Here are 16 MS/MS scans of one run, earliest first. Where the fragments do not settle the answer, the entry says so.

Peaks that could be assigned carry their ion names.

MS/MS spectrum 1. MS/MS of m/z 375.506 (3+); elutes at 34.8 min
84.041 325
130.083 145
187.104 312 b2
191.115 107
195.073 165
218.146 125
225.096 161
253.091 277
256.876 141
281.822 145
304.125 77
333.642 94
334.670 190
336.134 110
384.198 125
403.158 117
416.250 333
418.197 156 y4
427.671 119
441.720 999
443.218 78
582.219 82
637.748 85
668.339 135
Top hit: SVNDGFSGGER (tentative, 60%)

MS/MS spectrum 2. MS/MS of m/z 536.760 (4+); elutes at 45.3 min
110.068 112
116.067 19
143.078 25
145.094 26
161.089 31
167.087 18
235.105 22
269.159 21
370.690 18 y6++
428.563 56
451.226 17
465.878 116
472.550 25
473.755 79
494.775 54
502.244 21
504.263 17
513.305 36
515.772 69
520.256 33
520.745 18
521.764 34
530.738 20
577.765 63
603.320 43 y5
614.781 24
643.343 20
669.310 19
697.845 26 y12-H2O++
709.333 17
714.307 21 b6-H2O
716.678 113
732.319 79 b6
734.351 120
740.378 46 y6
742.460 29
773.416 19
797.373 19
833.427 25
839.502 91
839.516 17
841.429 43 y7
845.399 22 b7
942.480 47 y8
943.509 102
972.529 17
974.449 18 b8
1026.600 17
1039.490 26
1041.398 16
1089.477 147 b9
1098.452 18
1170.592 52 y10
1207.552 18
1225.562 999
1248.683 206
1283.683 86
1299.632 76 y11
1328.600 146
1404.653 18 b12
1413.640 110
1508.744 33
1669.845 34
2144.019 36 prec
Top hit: TRDEETIEDITTHQSVNR (good, 90%)
Explained intensity: 17%; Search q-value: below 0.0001; From protein: Adenylate kinase (adkA, A0A1N5VZU7)

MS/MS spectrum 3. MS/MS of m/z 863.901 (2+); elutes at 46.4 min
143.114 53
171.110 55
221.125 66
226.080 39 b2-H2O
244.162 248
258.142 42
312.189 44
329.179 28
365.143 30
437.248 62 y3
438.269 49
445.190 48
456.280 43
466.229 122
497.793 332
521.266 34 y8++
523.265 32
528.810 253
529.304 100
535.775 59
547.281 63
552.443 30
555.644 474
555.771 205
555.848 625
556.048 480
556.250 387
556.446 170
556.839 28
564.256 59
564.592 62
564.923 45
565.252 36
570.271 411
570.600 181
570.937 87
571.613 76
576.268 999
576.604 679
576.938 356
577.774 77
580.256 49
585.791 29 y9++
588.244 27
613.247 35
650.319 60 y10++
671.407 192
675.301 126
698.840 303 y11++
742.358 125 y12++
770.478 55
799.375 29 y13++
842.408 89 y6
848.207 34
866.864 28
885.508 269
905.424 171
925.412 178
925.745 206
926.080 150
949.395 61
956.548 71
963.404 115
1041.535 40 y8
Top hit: ENSPEEAKEFEYVR (good, 90%)
Explained intensity: 8%; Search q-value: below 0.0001; From protein: DNA-directed RNA polymerase subunit Rpo4 (rpo4, A0A1R4A5I5)

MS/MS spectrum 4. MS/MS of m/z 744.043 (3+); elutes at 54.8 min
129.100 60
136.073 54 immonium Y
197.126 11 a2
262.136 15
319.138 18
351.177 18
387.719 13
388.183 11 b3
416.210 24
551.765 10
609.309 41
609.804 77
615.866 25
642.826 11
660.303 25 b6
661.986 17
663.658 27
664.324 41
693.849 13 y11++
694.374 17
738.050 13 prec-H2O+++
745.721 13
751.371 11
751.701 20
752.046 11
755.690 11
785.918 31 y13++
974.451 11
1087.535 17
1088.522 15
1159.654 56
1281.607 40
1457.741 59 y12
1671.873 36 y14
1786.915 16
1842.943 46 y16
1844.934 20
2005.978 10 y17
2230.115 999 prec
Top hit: [-17.0265]-QIYGNTIASERPEHVLYEK (good, 90%)
Explained intensity: 67%; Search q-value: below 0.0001; From protein: NAD-dependent aldehyde dehydrogenase (CPM_0623, A0A1N5TPY2)

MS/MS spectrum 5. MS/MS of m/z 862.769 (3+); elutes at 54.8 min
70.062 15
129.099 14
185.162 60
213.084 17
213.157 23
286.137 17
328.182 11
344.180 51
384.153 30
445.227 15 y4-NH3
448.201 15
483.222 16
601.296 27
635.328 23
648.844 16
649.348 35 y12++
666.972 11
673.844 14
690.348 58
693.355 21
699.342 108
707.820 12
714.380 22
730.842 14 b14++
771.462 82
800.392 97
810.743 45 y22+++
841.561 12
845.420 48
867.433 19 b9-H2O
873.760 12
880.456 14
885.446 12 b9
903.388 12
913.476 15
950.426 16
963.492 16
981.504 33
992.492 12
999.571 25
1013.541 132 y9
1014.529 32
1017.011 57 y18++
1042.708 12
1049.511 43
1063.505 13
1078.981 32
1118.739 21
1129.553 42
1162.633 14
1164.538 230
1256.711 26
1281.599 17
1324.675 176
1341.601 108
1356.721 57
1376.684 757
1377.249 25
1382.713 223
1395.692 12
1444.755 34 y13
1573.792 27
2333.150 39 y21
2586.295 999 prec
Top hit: VGPDGKPSFQEFGNIPNRPSLSDK (good, 90%)
Explained intensity: 33%; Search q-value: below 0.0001; From protein: HSP20 family molecular chaperone (CPM_1386, A0A1N5VHN8)

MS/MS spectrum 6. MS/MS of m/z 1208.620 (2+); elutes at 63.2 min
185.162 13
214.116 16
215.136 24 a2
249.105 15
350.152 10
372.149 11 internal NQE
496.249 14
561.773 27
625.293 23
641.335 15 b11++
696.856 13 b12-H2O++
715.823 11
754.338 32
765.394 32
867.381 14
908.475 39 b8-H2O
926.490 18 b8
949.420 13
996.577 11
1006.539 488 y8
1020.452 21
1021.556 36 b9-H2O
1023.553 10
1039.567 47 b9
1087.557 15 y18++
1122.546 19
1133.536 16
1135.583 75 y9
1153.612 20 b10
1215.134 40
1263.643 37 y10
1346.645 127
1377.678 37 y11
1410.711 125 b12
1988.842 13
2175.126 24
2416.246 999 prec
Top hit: ELESKPELINQEPYNSWLVK (good, 90%)
Explained intensity: 80%; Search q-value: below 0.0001; From protein: Probable glycine cleavage system H protein (gcvH, A0A1N5T175)

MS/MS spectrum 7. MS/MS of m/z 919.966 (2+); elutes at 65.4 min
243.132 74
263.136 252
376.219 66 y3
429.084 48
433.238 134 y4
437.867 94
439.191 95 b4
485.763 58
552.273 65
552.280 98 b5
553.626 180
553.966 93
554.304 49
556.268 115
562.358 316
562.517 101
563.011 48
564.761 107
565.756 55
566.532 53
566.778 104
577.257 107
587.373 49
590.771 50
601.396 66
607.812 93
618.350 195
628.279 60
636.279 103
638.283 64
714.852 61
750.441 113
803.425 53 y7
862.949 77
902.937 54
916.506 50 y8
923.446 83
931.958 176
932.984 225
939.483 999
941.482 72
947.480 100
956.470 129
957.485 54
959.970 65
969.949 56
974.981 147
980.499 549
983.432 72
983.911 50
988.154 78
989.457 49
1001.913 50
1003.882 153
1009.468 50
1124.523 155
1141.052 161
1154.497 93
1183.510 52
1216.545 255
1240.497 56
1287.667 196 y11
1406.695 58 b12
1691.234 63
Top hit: [-17.0265]-QAQQIENQIEQIGTQK (good, 90%)
Explained intensity: 10%; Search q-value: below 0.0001; From protein: Prefoldin subunit beta (pfdB, A0A1N5UQ58)

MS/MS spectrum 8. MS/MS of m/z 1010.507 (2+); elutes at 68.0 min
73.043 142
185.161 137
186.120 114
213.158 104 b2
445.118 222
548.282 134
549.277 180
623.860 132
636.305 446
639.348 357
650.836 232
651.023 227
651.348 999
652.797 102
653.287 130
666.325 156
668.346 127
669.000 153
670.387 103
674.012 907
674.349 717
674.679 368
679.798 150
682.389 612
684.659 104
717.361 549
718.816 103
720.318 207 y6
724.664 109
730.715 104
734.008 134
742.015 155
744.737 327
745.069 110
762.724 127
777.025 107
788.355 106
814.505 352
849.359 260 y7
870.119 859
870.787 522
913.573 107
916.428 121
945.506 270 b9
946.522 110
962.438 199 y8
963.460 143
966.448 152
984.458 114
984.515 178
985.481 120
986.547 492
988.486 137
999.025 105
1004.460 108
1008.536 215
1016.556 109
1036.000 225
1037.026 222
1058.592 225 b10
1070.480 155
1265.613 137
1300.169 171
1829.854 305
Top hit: LVGVDQAVYIIETDNQDK (good, 90%)
Explained intensity: 8%; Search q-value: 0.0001

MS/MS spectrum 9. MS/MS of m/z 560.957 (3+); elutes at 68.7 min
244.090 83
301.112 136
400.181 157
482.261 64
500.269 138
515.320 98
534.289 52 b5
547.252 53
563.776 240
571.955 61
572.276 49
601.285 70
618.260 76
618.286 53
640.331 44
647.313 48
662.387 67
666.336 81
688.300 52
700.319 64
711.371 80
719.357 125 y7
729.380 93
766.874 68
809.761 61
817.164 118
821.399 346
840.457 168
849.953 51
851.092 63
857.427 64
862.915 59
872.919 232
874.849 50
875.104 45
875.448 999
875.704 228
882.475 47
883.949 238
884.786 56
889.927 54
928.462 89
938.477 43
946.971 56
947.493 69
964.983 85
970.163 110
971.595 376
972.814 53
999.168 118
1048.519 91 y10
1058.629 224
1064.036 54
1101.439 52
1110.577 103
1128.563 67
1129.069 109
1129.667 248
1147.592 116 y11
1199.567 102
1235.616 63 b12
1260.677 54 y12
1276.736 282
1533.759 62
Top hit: GISYIVSELSADGELK (good, 90%)
Explained intensity: 7%; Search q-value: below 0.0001; From protein: CRISPR-associated protein Csb1 (CSP5_1640, A0A1N5W358)

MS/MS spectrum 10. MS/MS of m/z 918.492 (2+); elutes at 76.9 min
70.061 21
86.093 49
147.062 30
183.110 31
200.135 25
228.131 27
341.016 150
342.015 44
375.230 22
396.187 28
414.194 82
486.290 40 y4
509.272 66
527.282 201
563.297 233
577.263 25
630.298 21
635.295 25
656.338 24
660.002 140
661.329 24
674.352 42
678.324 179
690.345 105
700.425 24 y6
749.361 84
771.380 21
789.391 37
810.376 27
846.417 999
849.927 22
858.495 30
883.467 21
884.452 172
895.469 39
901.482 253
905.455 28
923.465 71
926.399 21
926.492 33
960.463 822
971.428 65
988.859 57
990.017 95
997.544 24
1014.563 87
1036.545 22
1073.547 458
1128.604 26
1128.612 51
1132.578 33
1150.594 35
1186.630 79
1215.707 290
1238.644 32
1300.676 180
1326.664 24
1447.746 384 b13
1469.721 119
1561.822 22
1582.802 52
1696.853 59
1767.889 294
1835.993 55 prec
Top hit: KYPAGFMDLITIPELK (tentative, 60%)

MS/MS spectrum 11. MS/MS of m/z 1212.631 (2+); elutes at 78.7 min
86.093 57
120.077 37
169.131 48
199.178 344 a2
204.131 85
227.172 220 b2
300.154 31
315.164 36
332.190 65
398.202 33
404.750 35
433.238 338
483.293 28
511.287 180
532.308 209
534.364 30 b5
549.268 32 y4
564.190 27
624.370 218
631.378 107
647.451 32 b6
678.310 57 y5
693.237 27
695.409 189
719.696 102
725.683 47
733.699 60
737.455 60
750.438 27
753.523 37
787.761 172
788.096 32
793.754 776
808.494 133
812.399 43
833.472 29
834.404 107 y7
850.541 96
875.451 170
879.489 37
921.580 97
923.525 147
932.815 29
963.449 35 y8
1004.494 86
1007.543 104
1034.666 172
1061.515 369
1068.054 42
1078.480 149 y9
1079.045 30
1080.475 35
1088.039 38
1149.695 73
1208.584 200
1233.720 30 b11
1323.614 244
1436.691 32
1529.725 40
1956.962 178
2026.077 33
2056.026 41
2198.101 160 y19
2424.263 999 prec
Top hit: LIPPLIITDEQIDEGVEC[+57.0215]LEK (good, 90%)
Explained intensity: 28%; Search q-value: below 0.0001; From protein: Acetylornithine/N-succinyldiaminopimelate aminotransferase (CPM_0018, A0A1N5RZE8)

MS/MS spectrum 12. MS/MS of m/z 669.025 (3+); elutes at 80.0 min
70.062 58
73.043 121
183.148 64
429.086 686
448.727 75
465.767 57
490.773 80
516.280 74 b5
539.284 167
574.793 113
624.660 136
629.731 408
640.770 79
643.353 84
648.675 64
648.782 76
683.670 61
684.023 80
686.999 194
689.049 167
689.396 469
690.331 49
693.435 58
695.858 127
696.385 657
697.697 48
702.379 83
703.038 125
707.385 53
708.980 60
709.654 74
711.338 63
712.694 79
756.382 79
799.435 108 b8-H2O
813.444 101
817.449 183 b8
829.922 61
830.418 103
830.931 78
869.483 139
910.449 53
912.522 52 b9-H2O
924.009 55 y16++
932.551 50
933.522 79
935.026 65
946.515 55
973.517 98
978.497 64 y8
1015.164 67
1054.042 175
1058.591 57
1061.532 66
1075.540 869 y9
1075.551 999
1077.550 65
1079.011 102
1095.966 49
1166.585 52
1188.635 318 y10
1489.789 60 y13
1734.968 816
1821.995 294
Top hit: ASPLFSTLIPDFNDQVLK (good, 90%)
Explained intensity: 17%; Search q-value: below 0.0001; From protein: CUT1 family ABC transporter substrate-binding component (CPM_1363, A0A1N5VI37)

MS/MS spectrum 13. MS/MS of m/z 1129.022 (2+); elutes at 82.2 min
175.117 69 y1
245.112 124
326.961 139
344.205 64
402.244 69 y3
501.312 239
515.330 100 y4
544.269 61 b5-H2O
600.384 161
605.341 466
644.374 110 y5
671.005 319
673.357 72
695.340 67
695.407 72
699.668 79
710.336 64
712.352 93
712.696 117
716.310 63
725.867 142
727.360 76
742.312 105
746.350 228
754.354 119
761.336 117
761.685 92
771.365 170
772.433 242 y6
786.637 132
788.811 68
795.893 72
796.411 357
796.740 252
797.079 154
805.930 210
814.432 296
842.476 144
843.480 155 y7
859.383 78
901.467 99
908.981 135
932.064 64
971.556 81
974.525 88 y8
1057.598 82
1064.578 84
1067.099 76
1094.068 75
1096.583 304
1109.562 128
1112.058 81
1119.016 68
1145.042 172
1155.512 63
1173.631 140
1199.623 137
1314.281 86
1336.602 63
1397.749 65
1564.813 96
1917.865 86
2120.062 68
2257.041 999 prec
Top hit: VDFSIEDFSQDMAQEIINR (good, 90%)
Explained intensity: 21%; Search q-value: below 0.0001; From protein: Threonyl-and alanyl-tRNA synthetase second additional domain (CPM_0289, A0A1N5SQK9)

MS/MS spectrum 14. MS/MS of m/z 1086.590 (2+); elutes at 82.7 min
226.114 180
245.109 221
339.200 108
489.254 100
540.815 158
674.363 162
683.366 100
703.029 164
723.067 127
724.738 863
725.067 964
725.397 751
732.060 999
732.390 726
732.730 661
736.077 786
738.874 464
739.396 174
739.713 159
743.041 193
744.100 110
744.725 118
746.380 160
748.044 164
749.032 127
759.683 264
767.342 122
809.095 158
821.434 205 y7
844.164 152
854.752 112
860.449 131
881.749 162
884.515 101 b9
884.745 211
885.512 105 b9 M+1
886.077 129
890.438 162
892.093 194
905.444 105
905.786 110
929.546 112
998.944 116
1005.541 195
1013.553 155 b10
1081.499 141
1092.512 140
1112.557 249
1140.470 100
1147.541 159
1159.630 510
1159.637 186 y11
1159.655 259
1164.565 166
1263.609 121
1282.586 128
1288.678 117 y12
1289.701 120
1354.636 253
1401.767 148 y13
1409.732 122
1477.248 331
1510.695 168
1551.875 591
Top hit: ALEVASSLIEPGALFLDVAEK (good, 90%)
Explained intensity: 6%; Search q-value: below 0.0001; From protein: Methionine aminopeptidase (map, A0A1N5SF88)

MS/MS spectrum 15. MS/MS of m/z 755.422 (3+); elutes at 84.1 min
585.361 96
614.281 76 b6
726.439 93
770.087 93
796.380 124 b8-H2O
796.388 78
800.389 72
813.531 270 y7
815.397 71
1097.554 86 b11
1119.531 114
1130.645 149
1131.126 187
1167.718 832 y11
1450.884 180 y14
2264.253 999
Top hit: DGDINVSIPSVPGSIPLVILMK (tentative, 60%)

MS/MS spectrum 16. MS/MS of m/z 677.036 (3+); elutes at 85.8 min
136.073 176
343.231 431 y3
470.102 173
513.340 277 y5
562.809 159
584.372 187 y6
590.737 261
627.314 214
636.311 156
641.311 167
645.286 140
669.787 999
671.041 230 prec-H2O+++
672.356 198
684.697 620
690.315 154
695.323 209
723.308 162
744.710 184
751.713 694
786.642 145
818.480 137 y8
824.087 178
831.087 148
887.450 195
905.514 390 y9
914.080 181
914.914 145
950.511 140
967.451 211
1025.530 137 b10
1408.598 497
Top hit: ENGLQVLVDGVSSFAGLPVK (good, 90%)
Explained intensity: 22%; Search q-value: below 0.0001

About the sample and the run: The biological material was derived from Cuniculiplasma divulgatum. The study asks how the acidophilic archaeon Cuniculiplasma divulgatum responds to a short cold shock. Triplicate exponential cultures grown at 37 °C were split; one half was placed at 0 °C for 3 h while the other half stayed at 37 °C, and intracellular proteomes were compared by label-free quantification. Experimental condition: strain: S5 (JCM 30642T); material: cells; medium: modified DSMZ medium 88. Digest: trypsin.